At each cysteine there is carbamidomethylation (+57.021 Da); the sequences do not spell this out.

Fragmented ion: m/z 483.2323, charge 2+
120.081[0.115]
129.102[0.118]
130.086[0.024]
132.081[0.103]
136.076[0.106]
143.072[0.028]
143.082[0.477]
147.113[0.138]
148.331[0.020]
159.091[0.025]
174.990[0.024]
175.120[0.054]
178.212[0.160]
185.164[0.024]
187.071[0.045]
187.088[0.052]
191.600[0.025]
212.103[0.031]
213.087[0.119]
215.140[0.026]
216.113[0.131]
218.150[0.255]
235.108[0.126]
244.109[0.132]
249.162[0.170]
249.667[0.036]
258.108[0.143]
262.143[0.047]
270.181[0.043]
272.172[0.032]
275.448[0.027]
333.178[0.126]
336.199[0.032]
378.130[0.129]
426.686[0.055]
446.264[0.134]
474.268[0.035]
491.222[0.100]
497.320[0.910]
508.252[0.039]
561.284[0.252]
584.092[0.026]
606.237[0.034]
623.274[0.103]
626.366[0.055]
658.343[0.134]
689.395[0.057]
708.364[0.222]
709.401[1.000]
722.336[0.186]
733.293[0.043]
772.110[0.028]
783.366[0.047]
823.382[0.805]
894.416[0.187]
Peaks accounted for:
* 120.081 = immonium F
* 129.102 = y1-H2O
* 130.086 = y1-NH3
* 143.082 = b2
* 147.113 = y1
* 218.150 = y2
* 258.108 = b3
* 333.178 = y3
* 378.130 = int. DFD
* 446.264 = y4
* 561.284 = y5
* 708.364 = y6
* 823.382 = y7
* 894.416 = y8
ID: AADFDLDAK 99%
PTMs: none | Mass error: -0.1 ppm | Explained intensity: 41% | Order taken from the database: none

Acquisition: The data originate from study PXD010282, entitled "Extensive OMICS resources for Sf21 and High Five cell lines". Species in the dataset: Spodoptera frugiperda and Trichoplusia ni. Conditions of this sample: strain: High Five; material: cells; extract: tryptic peptides, high pH reversed-phase prefractionated; method: MaxQuant Andromeda peak list, HCD FTMS. Cleavage enzyme: trypsin. The peak lists were processed by MaxQuant, which moves fragments of known charge to their 1+ m/z.